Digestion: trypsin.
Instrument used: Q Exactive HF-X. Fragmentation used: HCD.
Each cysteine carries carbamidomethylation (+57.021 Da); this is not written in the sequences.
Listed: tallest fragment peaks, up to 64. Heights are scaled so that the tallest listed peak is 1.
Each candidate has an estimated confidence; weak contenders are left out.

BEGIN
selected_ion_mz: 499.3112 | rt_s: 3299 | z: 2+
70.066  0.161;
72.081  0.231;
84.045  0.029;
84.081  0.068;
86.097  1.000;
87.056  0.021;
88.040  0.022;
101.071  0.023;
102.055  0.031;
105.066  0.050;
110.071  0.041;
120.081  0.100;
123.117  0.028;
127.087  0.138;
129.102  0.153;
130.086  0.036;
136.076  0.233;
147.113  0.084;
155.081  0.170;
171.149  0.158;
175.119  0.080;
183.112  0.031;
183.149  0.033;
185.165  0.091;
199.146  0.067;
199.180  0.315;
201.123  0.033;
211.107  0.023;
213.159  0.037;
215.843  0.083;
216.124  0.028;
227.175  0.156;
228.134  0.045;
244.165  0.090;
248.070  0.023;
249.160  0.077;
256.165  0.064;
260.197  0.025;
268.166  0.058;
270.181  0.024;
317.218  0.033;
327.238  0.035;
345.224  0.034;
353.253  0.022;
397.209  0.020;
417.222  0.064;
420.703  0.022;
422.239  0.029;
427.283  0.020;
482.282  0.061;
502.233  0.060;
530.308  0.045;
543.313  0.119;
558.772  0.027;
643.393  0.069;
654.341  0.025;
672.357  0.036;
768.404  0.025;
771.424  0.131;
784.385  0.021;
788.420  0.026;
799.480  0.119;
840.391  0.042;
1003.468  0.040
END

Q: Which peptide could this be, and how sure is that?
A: {"VVGVLLGANR": "99%"}

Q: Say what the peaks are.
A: imm. V (72.08), imm. L/I (86.10), imm. N (87.06), a2 (171.15), y1 (175.12), b2 (199.15), b3 (256.17), internal GVL (270.18), y4 (417.22), y5 (530.31), y6 (643.39), y8 (799.48)

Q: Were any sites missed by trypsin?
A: Zero missed sites.